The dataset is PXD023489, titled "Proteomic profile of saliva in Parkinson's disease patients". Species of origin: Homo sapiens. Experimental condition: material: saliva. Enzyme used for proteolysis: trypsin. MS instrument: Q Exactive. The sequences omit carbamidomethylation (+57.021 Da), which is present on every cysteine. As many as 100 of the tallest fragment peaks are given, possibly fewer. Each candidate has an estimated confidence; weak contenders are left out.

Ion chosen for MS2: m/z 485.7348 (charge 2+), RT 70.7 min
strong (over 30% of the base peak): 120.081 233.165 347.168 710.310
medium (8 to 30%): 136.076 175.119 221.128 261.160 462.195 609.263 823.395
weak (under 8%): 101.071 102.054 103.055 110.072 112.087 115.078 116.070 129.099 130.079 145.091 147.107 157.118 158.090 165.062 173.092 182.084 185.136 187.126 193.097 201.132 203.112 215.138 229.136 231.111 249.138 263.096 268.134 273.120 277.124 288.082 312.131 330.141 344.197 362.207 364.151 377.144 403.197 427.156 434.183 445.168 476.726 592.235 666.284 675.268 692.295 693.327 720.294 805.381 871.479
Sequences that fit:
1. FITFDGDR (prob. 99%)
Chemical formula: C44H63N11O14; Intensity explained: 82%; Protein: Mucin-5B (MUC5B, Q9HC84); Species: Homo sapiens; Cleavage: one end was not made by the enzyme; Stretches of unproven order: G6-D7
Assignments:
R-NH3 immonium 112.087
F immonium 120.081
y1-NH3+ 158.090
y1+ 175.119
internal-IT 215.138
a2+ 233.165
b2+ 261.160
y2-NH3+ 273.120
internal-DGD 288.082
y3-NH3+ 330.141
b3-H2O+ 344.197
y3+ 347.168
b3+ 362.207
internal-TFD 364.151
y7-H2O++ 403.197
y4-NH3+ 445.168
y4+ 462.195
prec-H2O++ 476.726
y5-NH3+ 592.235
y5+ 609.263
y6-H2O+ 692.295
y6+ 710.310
y7-H2O+ 805.381
y7+ 823.395